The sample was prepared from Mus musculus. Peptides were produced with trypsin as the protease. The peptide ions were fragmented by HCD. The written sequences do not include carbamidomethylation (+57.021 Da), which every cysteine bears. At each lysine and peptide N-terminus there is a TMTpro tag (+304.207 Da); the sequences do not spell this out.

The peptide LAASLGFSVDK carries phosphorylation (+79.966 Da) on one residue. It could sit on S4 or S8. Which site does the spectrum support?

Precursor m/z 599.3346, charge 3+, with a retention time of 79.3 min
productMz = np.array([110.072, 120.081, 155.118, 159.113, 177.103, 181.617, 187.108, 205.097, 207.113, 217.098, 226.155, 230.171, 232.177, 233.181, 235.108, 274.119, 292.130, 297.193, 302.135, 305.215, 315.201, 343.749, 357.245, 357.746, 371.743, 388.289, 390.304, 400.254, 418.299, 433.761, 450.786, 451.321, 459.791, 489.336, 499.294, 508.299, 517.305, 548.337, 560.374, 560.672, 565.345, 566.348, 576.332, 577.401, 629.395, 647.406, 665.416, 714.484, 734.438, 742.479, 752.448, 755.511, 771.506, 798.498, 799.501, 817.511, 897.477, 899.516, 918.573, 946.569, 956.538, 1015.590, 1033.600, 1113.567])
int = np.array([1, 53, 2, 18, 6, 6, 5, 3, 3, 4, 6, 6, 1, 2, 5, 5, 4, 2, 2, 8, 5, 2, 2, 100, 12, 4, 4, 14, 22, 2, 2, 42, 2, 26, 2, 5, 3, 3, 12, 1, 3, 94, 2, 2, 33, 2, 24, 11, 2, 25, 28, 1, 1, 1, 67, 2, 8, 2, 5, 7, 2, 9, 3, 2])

Modification site S4, peptide LAAS(ph)LGFSVDK. There is a fit between y4 at 752.448, b6 at 897.477 and y6 at 956.538 and S4, and none between y4 at 752.448, b6 at 897.477 and y6 at 956.538 and S8.

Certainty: secure
Peaks accounted for:
120.081  immonium F
159.113  int(SV-28)
177.103  int(GF-28)
187.108  int(SV)
205.097  int(GF)
207.113  int(FS-28)
217.098  int(FS-18)
235.108  int(FS)
274.119  int(GFS-18)
292.130  int(GFS)
302.135  int(SVD)
305.215  intact tag
390.304  a1
418.299  b1
451.321  y1
489.336  b2
548.337  y2-18
560.374  b3
566.348  y2
629.395  b4-98
647.406  y3-18
665.416  y3
734.438  y4-18
742.479  b5-98
752.448  y4
799.501  b6-98
897.477  b6
899.516  y5
946.569  b7-98
956.538  y6
1033.600  b8-98
1113.567  b8-18